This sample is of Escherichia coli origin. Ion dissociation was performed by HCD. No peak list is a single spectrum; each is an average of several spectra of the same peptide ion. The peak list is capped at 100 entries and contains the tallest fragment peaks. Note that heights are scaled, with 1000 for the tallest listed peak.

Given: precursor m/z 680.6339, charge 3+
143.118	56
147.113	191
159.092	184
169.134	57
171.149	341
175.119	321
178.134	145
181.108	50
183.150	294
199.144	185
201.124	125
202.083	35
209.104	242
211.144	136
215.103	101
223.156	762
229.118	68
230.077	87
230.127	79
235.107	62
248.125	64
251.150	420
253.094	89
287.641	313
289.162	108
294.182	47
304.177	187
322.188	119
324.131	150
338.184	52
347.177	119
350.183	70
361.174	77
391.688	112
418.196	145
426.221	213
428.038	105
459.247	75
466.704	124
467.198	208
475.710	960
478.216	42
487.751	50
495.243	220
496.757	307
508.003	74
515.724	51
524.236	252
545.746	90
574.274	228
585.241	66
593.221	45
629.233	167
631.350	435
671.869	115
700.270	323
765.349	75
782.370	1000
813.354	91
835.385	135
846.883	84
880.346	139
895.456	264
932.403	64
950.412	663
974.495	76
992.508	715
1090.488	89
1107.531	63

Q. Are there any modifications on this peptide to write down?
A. Yes. To report: phosphorylation on S13.

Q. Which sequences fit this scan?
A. HIAHDFNDPLTWS(+79.97)HNR
Chance of being right: 0.99
Lower-ranked matches: none close

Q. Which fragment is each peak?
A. immonium W = 159.092 | y1 = 175.119 | int(AH-CO) = 181.108 | int(PL-CO) = 183.150 | int(ND-CO) = 202.083 | int(AH) = 209.104 | int(PL) = 211.144 | a2 = 223.156 | int(ND) = 230.077 | b4 2+ = 230.127 | y4-H3PO4 2+ = 248.125 | b2 = 251.150 | int(HD) = 253.094 | b5 2+ = 287.641 | y2 = 289.162 | b3-H2O = 304.177 | b3 = 322.188 | int(AHD) = 324.131 | b6 2+ = 361.174 | y6-H3PO4 2+ = 391.688 | b7 2+ = 418.196 | y3 = 426.221 | b4 = 459.247 | b8-H2O 2+ = 466.704 | b8-NH3 2+ = 467.198 | b8 2+ = 475.710 | y4-H3PO4 = 495.243 | y8-H3PO4 2+ = 496.757 | b9-NH3 2+ = 515.724 | b9 2+ = 524.236 | y8 2+ = 545.746 | b5 = 574.274 | y4 = 593.221 | y6-H3PO4 = 782.370 | b7 = 835.385 | y6 = 880.346 | y7-H3PO4 = 895.456 | b8-H2O = 932.403 | b8 = 950.412 | y8-H3PO4 = 992.508 | y8 = 1090.488 | y9-H3PO4 = 1107.531

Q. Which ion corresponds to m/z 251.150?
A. The peak at m/z 251.150 belongs to b2, i.e. the first 2 residues (HI), charge 1+.

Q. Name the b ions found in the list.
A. b2, b3, b4, b5, b6, b7, b8 and b9.

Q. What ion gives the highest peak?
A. Peak m/z 782.370 -> y6-H3PO4: the last 6 residues (TWSHNR), charge 1+ after loss of phosphoric acid.